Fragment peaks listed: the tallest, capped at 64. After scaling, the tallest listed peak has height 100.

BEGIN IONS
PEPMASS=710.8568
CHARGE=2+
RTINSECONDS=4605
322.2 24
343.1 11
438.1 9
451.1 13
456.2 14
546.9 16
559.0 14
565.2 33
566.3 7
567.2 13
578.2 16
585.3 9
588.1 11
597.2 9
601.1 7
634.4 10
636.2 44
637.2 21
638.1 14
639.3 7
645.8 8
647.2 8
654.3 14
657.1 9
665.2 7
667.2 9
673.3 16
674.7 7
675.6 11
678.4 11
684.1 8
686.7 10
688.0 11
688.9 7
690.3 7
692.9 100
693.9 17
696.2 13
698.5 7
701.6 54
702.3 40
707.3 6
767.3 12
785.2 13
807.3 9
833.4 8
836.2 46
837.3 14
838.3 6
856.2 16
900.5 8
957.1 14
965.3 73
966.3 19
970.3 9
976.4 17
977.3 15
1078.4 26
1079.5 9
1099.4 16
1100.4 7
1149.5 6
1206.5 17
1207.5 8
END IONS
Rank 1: LTGALEEAANEFR
ID confidence: high
Could also be: none close
Formula: C61H97N17O22
Monoisotopic mass: 1419.6994 Da
Precursor error: -0.3 ppm
Intensity explained: 55%
Cleavages seen: 11 of 12
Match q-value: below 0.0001
Protein match: Phosphoenolpyruvate-dependent phosphotransferase system (ptsP, P37177)
Location: 212-224
Residues whose order the peaks leave open: F12-R13
Fragment annotation: 965.3 [y_8]; 701.6 [precursor-H2O++]; 836.2 [y_7]; 636.2 [y_5]; 565.2 [y_4]; 1078.4 [y_9]; 322.2 [y_2]; 637.2 [y_5 iso1]; 966.3 [y_8 iso1]; 1206.5 [y_11]; 856.2 [b_9]; 1099.4 [b_11]; 654.3 [y_12++]; 456.2 [b_5]; 837.3 [y_7 iso1]; 567.2 [b_6-H2O]; 451.1 [y_3]; 696.2 [b_7-H2O]; 785.2 [b_8]; 767.3 [b_8-H2O]; 343.1 [b_4]; 438.1 [b_5-H2O]; 1079.5 [y_9 iso1]; 585.3 [b_6]; 970.3 [b_10]; 1207.5 [y_11 iso1]; 690.3 [y_6-NH3]; 1100.4 [b_11 iso1]; 566.3 [y_4 iso1]; 1149.5 [y_10]; 707.3 [y_6]

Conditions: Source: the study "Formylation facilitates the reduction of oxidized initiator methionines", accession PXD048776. Sampled organism(s): Escherichia coli. Sample details: method: C18 nanoLC, Orbitrap Fusion Lumos, positive mode, DDA CID. The protease used was trypsin. The technique used to fragment the peptides was CID. Low-resolution MS/MS; allow 0.5 m/z on fragment masses.